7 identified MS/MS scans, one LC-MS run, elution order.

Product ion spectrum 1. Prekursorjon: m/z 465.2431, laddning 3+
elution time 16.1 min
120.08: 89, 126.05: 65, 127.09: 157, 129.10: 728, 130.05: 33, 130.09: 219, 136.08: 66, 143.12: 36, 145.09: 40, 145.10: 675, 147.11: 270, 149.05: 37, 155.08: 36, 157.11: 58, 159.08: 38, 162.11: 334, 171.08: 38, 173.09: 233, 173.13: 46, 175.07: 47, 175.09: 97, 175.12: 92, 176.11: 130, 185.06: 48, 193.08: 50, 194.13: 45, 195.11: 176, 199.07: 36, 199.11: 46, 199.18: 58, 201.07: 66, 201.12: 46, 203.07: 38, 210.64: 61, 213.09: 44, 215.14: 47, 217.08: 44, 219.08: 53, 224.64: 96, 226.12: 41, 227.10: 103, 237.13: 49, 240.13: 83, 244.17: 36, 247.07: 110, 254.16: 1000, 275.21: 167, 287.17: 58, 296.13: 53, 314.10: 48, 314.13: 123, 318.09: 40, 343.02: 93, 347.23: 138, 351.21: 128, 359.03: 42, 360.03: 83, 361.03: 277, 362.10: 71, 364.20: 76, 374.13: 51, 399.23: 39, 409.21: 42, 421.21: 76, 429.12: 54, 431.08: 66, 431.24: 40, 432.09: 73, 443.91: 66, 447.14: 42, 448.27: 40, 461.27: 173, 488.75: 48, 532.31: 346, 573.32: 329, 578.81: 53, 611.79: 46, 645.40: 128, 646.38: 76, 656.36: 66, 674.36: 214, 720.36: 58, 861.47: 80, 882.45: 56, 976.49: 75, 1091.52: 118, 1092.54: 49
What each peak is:
* 254.16 = b2
* 129.10 = y1-18
* 573.32 = y5
* 147.11 = y1
* 130.09 = y1-17
* 674.36 = b6
* 347.23 = y3
* 176.11 = b3^2+
* 351.21 = b3
* 314.13 = internal-PES
* 224.64 = b4^2+
* 421.21 = internal-PPPE
* 443.91 = precursor-64^3+
* 656.36 = b6-18
* 287.17 = y5^2+
* 720.36 = y6
* 882.45 = y8-64
* 296.13 = internal-PES-18
* 237.13 = b2-17
* 431.24 = b4-17
* 448.27 = b4
Putative peptide: RPPPPEM[+15.9949]PESLK
Conf.: 0.99
Calculated monoisotopic mass: 1392.7071 Da; Precursor mass error: +0.2 ppm; Cleavages seen: 7 of 11; Protein: Solute carrier family 25 member 3 (Slc25a3, Q8VEM8); Observed mass: 1392.707 Da

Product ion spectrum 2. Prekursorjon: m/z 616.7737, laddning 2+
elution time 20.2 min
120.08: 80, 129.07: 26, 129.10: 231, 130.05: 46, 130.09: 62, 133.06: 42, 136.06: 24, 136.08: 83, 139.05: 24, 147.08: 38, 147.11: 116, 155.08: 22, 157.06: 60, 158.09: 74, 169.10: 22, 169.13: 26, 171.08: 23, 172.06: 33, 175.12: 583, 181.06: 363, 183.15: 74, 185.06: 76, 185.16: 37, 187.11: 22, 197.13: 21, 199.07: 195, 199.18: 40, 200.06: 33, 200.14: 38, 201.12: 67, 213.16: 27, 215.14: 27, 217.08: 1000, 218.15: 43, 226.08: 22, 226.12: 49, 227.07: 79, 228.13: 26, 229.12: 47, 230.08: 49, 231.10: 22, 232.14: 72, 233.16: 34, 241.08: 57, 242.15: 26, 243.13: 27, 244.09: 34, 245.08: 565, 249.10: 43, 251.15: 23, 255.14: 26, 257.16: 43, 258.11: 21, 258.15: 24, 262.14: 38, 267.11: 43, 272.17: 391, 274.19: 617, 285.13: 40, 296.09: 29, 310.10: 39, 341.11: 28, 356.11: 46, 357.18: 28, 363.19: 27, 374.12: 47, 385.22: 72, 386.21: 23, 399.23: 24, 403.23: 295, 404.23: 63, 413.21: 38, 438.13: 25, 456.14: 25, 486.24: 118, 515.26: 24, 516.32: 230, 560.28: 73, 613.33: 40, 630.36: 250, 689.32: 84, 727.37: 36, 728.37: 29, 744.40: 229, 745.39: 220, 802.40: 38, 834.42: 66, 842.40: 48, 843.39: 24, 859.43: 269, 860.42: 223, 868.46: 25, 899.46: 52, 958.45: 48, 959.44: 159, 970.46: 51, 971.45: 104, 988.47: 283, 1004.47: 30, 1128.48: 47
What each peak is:
* 217.08 = a2
* 274.19 = y2
* 175.12 = y1
* 245.08 = b2
* 403.23 = y3
* 988.47 = y8
* 859.43 = y7
* 630.36 = y5
* 516.32 = y4
* 744.40 = y6
* 971.45 = y8-17
* 227.07 = b2-18
* 158.09 = y1-17
* 385.22 = y3-18
* 201.12 = internal-EV-28
* 970.46 = y8-18
* 230.08 = internal-DN
* 842.40 = y7-17
* 229.12 = internal-EV
* 374.12 = b3
* 356.11 = b3-18
* 257.16 = y2-17
* 613.33 = y5-17
* 200.14 = internal-NL-28
* 727.37 = y6-17
* 357.18 = internal-NLE
* 215.14 = internal-LE-28
* 243.13 = internal-LE
* 228.13 = internal-NL
* 386.21 = y3-17
Putative peptide: DEEDNNLEVR
Conf.: 0.99
Calculated monoisotopic mass: 1231.5317 Da; Precursor mass error: +1.0 ppm; Cleavages seen: 8 of 9; Protein: Dolichyl-diphosphooligosaccharide--protein glycosyltransferase subunit 1 (Rpn1, Q91YQ5); Observed mass: 1231.533 Da

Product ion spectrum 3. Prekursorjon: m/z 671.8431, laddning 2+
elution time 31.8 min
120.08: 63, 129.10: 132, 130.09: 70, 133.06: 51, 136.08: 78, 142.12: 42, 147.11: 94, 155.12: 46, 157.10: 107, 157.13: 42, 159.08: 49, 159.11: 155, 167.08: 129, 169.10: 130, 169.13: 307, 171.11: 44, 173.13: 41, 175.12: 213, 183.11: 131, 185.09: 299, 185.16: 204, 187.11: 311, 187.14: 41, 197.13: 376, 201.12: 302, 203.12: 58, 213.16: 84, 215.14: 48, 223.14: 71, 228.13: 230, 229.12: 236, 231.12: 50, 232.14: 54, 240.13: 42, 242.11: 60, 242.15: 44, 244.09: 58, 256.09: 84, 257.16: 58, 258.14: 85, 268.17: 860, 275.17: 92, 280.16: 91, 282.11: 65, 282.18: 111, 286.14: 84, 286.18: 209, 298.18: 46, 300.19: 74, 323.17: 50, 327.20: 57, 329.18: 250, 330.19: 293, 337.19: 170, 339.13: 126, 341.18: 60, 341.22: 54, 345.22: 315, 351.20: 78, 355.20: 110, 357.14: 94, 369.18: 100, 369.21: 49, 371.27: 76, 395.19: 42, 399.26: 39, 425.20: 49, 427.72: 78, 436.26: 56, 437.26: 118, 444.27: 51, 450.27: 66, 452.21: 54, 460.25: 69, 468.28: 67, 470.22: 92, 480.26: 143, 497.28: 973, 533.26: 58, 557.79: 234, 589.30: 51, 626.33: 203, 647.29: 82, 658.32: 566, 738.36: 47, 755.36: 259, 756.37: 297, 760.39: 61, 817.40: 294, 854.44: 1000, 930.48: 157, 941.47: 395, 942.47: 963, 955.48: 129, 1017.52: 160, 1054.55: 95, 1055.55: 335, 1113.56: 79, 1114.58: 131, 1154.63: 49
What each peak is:
* 201.12 = a2
* 817.40 = y7
* 229.12 = b2
* 557.79 = y10^2+
* 1017.52 = y9
* 930.48 = y8
* 129.10 = y1-18
* 1114.58 = y10
* 147.11 = y1
* 275.17 = y2
* 258.14 = y2-17
* 647.29 = y5
* 130.09 = y1-17
* 760.39 = y6
* 257.16 = y2-18
* 533.26 = y4
* 298.18 = a3
* 395.19 = b4-18
Putative peptide: IDPSLGLNEEQK
Conf.: 0.90
Calculated monoisotopic mass: 1341.6776 Da; Precursor mass error: -4.4 ppm; Cleavages seen: 9 of 11; Protein: Isobutyryl-CoA dehydrogenase, mitochondrial (Acad8, Q9D7B6); Observed mass: 1341.672 Da

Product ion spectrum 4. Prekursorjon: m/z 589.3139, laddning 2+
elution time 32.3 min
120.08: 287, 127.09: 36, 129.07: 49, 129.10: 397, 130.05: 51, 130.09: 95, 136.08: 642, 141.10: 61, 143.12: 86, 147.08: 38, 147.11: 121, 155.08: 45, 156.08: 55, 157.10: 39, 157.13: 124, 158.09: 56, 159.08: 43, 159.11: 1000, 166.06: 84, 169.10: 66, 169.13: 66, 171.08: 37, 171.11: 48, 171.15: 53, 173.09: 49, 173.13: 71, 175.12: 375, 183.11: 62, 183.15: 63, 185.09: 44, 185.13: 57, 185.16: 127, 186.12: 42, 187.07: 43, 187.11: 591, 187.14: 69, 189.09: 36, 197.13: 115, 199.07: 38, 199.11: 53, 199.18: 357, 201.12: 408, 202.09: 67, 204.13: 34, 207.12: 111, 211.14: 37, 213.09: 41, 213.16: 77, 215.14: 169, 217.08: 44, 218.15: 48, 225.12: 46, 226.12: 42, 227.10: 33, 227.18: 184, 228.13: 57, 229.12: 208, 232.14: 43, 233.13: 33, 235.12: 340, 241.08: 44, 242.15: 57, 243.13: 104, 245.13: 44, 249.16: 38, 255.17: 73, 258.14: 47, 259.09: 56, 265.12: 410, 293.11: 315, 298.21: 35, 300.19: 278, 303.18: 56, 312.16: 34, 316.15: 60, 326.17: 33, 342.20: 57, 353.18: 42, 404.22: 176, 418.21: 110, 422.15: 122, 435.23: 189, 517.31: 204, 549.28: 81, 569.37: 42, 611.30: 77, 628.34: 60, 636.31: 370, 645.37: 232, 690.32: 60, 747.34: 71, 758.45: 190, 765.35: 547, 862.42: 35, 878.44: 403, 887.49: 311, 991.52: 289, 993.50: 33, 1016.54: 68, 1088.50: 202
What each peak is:
* 159.11 = a2
* 136.08 = Y immonium
* 187.11 = b2
* 765.35 = y6
* 878.44 = y7
* 175.12 = y1
* 636.31 = y5
* 991.52 = y8
* 300.19 = b3
* 435.23 = y3
* 418.21 = y3-17
* 549.28 = y4
* 747.34 = y6-18
* 169.10 = b2-18
* 158.09 = y1-17
Putative peptide: SVLLESNPYR
Conf.: 0.99
Calculated monoisotopic mass: 1176.6139 Da; Precursor mass error: -0.5 ppm; Cleavages seen: 7 of 9; Observed mass: 1176.613 Da

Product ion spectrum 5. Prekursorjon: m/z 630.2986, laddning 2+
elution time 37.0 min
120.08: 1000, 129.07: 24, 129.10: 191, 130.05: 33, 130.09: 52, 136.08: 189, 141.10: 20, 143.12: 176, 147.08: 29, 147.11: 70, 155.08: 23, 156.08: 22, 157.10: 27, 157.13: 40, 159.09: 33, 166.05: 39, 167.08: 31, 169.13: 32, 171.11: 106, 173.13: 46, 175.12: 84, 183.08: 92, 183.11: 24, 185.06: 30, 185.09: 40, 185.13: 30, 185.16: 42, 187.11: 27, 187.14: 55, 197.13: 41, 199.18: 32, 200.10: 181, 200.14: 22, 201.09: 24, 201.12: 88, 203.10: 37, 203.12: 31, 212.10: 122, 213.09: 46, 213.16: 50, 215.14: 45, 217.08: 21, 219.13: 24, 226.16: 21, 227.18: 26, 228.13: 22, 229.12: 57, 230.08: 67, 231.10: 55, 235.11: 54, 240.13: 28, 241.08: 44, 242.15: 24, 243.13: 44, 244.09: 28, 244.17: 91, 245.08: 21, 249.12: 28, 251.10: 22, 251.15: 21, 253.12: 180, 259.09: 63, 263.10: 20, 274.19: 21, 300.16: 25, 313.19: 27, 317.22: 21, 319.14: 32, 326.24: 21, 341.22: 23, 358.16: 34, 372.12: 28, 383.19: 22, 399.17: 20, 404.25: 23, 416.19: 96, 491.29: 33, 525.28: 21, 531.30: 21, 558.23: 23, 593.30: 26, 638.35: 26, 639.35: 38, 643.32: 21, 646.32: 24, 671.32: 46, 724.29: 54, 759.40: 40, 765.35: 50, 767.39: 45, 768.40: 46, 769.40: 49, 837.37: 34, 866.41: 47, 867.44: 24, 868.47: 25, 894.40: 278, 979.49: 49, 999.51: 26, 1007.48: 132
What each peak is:
* 120.08 = F immonium
* 894.40 = b9
* 253.12 = y2
* 143.12 = a2
* 1007.48 = b10
* 171.11 = b2
* 235.11 = y2-18
* 765.35 = b8
* 979.49 = a10
* 866.41 = a9
* 358.16 = internal-DEI
* 593.30 = b6
* 341.22 = b4
Putative peptide: AVIGDHGDEIFS
Conf.: 0.98
Calculated monoisotopic mass: 1258.5830 Da; Precursor mass error: -0.3 ppm; Cleavages seen: 6 of 11; Protein: Carboxylesterase 1D (Ces1d, Q8VCT4); Observed mass: 1258.583 Da

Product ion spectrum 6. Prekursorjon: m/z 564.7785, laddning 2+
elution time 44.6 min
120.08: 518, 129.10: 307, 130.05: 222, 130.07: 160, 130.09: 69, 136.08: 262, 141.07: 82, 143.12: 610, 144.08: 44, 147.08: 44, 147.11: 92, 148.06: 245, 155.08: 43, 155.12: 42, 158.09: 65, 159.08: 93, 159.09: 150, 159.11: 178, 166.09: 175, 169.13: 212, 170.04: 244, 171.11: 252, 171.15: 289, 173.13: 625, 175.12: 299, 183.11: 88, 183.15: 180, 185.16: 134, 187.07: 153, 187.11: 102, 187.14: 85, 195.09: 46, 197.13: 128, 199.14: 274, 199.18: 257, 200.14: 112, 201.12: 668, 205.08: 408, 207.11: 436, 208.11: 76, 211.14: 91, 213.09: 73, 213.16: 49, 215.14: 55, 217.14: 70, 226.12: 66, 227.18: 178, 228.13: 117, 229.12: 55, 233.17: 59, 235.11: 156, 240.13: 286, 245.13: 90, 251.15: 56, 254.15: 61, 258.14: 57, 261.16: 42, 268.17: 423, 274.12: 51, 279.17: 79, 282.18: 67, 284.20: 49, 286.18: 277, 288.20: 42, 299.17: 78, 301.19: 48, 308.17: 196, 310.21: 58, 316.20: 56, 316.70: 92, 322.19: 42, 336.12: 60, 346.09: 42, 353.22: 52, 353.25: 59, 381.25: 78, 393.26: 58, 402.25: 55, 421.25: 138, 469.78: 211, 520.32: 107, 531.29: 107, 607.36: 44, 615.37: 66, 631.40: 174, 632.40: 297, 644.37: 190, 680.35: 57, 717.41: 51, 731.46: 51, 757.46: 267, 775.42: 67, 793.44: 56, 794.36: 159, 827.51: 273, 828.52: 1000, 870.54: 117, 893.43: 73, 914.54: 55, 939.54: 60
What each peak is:
* 143.12 = a2
* 205.08 = y2
* 171.11 = b2
* 148.06 = y1
* 130.05 = y1-18
* 308.17 = b3
* 187.07 = y2-18
* 159.09 = W immonium
* 421.25 = b4
* 520.32 = b5
* 775.42 = b7-18
* 336.12 = y3
* 393.26 = a4
* 793.44 = b7
* 607.36 = b6
Putative peptide: LGHLVSWMGE
Conf.: 0.99
Calculated monoisotopic mass: 1127.5434 Da; Precursor mass error: -0.8 ppm; Cleavages seen: 8 of 9; Protein: Electron transfer flavoprotein-ubiquinone oxidoreductase, mitochondrial (Etfdh, Q921G7); Observed mass: 1127.542 Da

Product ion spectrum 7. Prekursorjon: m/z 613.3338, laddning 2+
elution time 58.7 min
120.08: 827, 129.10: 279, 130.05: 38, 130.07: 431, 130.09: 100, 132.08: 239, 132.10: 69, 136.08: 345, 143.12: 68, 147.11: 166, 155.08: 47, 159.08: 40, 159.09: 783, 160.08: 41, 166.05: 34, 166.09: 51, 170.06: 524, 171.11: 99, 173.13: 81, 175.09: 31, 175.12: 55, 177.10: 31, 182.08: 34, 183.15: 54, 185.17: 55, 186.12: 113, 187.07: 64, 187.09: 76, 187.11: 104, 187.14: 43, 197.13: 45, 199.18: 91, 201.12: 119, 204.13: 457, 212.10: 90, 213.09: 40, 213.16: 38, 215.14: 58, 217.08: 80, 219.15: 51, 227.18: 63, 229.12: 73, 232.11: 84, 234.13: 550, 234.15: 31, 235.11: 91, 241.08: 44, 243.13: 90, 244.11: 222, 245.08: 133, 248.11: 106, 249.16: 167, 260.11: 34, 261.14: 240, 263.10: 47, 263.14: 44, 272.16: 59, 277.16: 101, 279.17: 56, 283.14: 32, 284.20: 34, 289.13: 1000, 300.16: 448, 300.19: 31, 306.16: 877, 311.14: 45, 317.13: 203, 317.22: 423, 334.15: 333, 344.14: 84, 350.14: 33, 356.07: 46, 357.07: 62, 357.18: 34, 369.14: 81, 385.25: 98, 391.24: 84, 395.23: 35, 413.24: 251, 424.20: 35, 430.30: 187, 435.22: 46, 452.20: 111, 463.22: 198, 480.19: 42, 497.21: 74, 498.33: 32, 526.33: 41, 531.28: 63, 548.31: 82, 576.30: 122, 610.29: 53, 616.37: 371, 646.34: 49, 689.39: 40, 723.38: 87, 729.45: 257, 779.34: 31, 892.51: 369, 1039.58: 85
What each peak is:
* 306.16 = a2
* 120.08 = F immonium
* 159.09 = W immonium
* 204.13 = y2
* 300.16 = internal-IGE
* 317.22 = y3
* 616.37 = y6
* 892.51 = y8
* 136.08 = Y immonium
* 334.15 = b2
* 129.10 = y1-18
* 729.45 = y7
* 413.24 = internal-IGEI
* 463.22 = internal-YIGE
* 430.30 = y4
* 147.11 = y1
* 186.12 = y2-18
* 187.11 = y2-17
* 130.09 = y1-17
* 1039.58 = y9
* 497.21 = b3
* 284.20 = internal-IIG
Putative peptide: WFYIGEIIGK
Conf.: 0.99
Calculated monoisotopic mass: 1224.6543 Da; Precursor mass error: -1.0 ppm; Cleavages seen: 8 of 9; Protein: ATP synthase F(0) complex subunit g, mitochondrial (Atp5mg, Q9CPQ8); Observed mass: 1224.653 Da

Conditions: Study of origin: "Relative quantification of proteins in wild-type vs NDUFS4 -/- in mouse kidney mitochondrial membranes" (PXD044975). Organism(s): Mus musculus. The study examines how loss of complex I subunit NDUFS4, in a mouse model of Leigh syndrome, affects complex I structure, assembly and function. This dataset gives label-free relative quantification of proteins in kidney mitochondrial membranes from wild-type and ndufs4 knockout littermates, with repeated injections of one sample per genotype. The enzyme used for digestion was trypsin. Fragmentation was carried out by HCD, with Q Exactive HF as the instrument.